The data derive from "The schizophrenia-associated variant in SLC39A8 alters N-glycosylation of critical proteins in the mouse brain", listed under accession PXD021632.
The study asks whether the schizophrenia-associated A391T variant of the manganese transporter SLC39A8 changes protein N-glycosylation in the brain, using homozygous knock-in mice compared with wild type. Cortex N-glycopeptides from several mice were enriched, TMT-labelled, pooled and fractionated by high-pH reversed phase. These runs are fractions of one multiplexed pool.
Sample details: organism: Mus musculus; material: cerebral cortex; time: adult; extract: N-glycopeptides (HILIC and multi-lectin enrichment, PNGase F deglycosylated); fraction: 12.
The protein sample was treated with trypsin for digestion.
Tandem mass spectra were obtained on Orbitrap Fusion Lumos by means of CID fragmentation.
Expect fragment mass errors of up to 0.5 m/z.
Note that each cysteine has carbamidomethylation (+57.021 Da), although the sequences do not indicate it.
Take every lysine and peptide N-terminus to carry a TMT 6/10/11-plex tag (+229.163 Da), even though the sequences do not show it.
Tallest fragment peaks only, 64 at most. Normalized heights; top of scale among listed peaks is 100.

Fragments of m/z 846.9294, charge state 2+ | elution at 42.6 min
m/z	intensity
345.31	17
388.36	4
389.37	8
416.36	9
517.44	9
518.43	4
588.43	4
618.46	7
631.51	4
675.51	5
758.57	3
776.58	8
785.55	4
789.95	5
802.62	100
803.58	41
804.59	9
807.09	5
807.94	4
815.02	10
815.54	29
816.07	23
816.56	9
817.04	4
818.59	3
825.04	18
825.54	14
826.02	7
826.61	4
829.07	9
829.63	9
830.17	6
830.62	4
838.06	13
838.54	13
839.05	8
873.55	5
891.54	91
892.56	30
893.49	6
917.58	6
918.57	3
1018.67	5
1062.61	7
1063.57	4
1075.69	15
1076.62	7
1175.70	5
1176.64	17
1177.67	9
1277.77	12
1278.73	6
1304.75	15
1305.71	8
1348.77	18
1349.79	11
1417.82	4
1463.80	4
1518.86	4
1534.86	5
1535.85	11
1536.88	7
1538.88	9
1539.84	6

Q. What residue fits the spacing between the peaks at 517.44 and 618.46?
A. Between the peaks lies a gap of 101.02, matching threonine (T), for which the residue mass is 101.05.

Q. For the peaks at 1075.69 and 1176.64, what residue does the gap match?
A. It works out to 100.95, which fits threonine (T) (residue mass 101.05).

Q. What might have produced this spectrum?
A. DATTGTDGNLELTR
Reliability: confident, 99%

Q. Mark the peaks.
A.
m/z 389.37: y3+
m/z 518.43: y4+
m/z 631.51: y5+
m/z 802.62: y7+
m/z 917.58: y8+
m/z 1018.67: y9+
m/z 1075.69: y10+
m/z 1176.64: y11+
m/z 1277.77: y12+
m/z 1348.77: y13+
m/z 345.31: b1+
m/z 416.36: b2+
m/z 517.44: b3+
m/z 618.46: b4+
m/z 675.51: b5+
m/z 776.58: b6+
m/z 891.54: b7+
m/z 1062.61: b9+
m/z 1175.70: b10+
m/z 1304.75: b11+
m/z 1417.82: b12+
m/z 1518.86: b13+
m/z 785.55: y7-NH3+
m/z 758.57: b6-H2O+
m/z 873.55: b7-H2O+
m/z 388.36: a2+
m/z 838.06: precursor-H2O++
m/z 803.58: y7+ 13C
m/z 892.56: b7+ 13C
m/z 918.57: y8+ 13C
m/z 1063.57: b9+ 13C
m/z 1076.62: y10+ 13C
m/z 1177.67: y11+ 13C
m/z 1278.73: y12+ 13C
m/z 1305.71: b11+ 13C
m/z 1349.79: y13+ 13C

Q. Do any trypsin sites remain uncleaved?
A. The peptide contains none.

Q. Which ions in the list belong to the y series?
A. y3, y4, y5, y7, y8, y9, y10, y11, y12 and y13.

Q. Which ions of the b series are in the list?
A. b1, b2, b3, b4, b5, b6, b7, b9, b10, b11, b12 and b13.

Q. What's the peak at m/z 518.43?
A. The m/z 518.43 peak is y4+, meaning the last 4 residues (ELTR), charge 1+.